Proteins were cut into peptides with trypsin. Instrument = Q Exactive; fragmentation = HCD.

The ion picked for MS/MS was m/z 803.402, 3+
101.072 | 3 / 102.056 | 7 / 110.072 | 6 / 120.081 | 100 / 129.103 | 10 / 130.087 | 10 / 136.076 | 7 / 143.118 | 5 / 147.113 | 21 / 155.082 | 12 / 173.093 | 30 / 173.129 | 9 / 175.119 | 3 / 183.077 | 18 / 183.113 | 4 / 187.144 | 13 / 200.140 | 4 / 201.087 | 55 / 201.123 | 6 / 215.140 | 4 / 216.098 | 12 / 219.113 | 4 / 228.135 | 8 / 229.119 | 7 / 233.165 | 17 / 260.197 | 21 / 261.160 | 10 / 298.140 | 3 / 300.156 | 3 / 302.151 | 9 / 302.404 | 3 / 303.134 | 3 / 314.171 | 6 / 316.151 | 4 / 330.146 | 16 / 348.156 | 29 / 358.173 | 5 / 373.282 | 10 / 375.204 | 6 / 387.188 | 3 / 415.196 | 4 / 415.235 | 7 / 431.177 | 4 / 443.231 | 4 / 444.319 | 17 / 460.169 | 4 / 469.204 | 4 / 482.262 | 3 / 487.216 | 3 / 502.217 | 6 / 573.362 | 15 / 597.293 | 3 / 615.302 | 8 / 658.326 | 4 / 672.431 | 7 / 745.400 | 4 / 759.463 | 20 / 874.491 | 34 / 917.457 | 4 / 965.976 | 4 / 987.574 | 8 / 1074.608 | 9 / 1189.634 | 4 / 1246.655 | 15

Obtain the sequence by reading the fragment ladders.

Precursor m/z 803.402, charge 3+, neutral mass 2407.184 Da.

y-ion series, C-terminus onward, starting at 19.018 (water plus a proton):
y1 147.113: +128.095 = K
y2 260.197: +113.084 = L/I
y3 373.282: +113.085 = L/I
y4 444.319: +71.037 = A
y5 573.362: +129.043 = E
y6 672.431: +99.069 = V
y7 759.463: +87.032 = S
y8 874.491: +115.028 = D
y9 987.574: +113.083 = L/I
y10 1074.608: +87.034 = S
y11 1189.634: +115.026 = D
y12 1246.655: +57.021 = G
Subtracting the last y ion from MH+: 1161.54 = an open gap

Here is the b series, read from the N-terminus and starting from a proton (1.007):
b2 201.087: +200.080 = perhaps A + E (order unknown)
b3 348.156: +147.069 = F

Joining the ladders at b 348.156 and y 1246.655: 814.39 = an open gap

That gives [gap 200.080]F[gap 814.39]GDSLDSVEALLK; these steps do not settle the rest. Leu and Ile weigh the same, so both are written L.

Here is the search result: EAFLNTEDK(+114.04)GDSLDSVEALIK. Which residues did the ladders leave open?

200.080: EA, 200.080 by calculation
814.39: LNTEDK(+114.04), 814.382 by calculation
Peptide mass: 2407.175 Da (calculated).

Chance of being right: 0.99
Peak assignments: 102.056: a1, 120.081: immonium F, 129.103: y1-H2O, 130.087: y1-NH3, 147.113: y1, 173.093: a2, 173.129: SL-CO internal, 183.077: b2-H2O, 183.113: SL-H2O internal, 187.144: y3^2, 200.140: LN-CO internal, 201.087: b2, 201.123: SL internal, 216.098: NT internal, 219.113: AF internal, 228.135: LN internal, 229.119: LD internal, 233.165: FL-CO internal, 260.197: y2, 261.160: FL internal, 298.140: DSL-H2O internal, 300.156: VEA internal, 314.171: EAL internal, 316.151: DSL internal, 330.146: b3-H2O, 348.156: b3, 358.173: DK(+114.04) internal, 373.282: y3, 375.204: FLN internal, 387.188: SVEA internal, 415.196: DK(+114.04)G internal, 431.177: DSLD internal, 443.231: b4-H2O, 444.319: y4, 460.169: NTED internal, 469.204: EDK(+114.04)-H2O internal, 487.216: EDK(+114.04) internal, 573.362: y5, 658.326: b6-H2O, 672.431: y6, 759.463: y7, 874.491: y8, 917.457: y16^2, 965.976: y17-NH3^2, 987.574: y9, 1074.608: y10, 1189.634: y11, 1246.655: y12